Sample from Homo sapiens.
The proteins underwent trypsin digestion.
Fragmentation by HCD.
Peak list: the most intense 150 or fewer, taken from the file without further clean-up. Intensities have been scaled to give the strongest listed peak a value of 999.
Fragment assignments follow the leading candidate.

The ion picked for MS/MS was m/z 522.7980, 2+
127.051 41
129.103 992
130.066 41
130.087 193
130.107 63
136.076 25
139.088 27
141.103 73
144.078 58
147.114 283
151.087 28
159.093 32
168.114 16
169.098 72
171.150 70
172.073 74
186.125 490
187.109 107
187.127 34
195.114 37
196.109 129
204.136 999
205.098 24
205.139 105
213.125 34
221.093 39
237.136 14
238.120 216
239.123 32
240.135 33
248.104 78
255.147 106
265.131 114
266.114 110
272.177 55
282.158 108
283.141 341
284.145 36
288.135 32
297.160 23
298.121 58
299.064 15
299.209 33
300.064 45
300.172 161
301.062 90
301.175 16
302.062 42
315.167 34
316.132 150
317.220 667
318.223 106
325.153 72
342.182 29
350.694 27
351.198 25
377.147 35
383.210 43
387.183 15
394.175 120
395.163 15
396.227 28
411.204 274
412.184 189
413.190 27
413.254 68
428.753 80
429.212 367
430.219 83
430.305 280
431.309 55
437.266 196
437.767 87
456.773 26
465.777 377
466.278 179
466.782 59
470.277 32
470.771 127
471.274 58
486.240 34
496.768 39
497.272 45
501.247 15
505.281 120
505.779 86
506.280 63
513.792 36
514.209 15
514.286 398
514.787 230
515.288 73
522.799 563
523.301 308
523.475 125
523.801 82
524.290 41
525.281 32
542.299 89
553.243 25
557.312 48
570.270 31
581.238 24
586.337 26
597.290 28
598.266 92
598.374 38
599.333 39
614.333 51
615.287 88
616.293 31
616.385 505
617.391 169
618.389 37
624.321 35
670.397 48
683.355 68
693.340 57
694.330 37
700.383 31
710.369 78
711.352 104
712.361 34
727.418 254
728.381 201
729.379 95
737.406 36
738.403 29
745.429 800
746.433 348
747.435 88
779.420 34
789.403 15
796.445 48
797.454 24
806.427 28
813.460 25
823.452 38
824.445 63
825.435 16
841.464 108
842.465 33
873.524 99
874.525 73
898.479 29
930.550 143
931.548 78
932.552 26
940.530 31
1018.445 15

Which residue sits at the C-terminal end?
Lysine, i.e. K.

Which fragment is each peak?
147.114 (y1 +K); 204.136 (y2 +G); 317.220 (y3 +L); 430.305 (y4 +L); 616.385 (y5 +W); 745.429 (y6 +Q(+0.98)); 873.524 (y7 +K); 437.266 (y7++); 930.550 (y8 +G); 465.777 (y8++); 172.073 (b2 +NG); 300.172 (b3 +K); 429.212 (b4 +Q(+0.98)); 615.287 (b5 +W); 728.381 (b6 +L); 841.464 (b7 +L); 898.479 (b8 +G); 129.103 (y1-H2O); 130.087 (y1-NH3); 186.125 (y2-H2O); 187.109 (y2-NH3); 299.209 (y3-H2O); 428.753 (y7-NH3++); 282.158 (b3-H2O); 283.141 (b3-NH3); 411.204 (b4-H2O); 412.184 (b4-NH3); 598.266 (b5-NH3); 710.369 (b6-H2O); 711.352 (b6-NH3); 823.452 (b7-H2O); 144.078 (a2); 272.177 (a3); 700.383 (a6); 513.792 (prec-H2O++); 514.286 (prec-NH3++); 522.799 (prec++); 288.135 (int(Q(+0.98)W-CO)); 315.167 (int(GKQ(+0.98))); 316.132 (int(Q(+0.98)W)); 413.254 (int(WLL)); 470.277 (int(WLLG)); 501.247 (int(GKQ(+0.98)W)); 542.299 (int(Q(+0.98)WLL)); 557.312 (int(KQ(+0.98)WL)); 159.093 (immonium W); 130.107 (y1-H2O iso1); 187.127 (y2-H2O iso1); 205.139 (y2 iso1); 284.145 (b3-NH3 iso1); 301.175 (b3 iso1); 318.223 (y3 iso1); 413.190 (b4-NH3 iso1); 430.219 (b4 iso1); 431.309 (y4 iso1); 437.767 (y7++ iso1); 466.278 (y8++ iso1); 466.782 (y8++ iso2); 514.787 (prec-NH3++ iso1); 515.288 (prec-NH3++ iso2); 523.301 (prec++ iso1); 523.801 (prec++ iso2); 616.293 (b5 iso1); 617.391 (y5 iso1); 618.389 (y5 iso2); 712.361 (b6-NH3 iso1); 729.379 (b6 iso1); 746.433 (y6 iso1); 747.435 (y6 iso2); 842.465 (b7 iso1); 874.525 (y7 iso1); 931.548 (y8 iso1); 932.552 (y8 iso2)

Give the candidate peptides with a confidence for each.
NGKQ(+0.98)WLLGK - 99%

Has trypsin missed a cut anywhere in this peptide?
No cut occurred after K3, so the count is 1.

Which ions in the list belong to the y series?
y1, y2, y3, y4, y5, y6, y7 and y8.

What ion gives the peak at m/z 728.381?
The peak at m/z 728.381 belongs to b6, i.e. the first 6 residues (NGKQWL), charge 1+.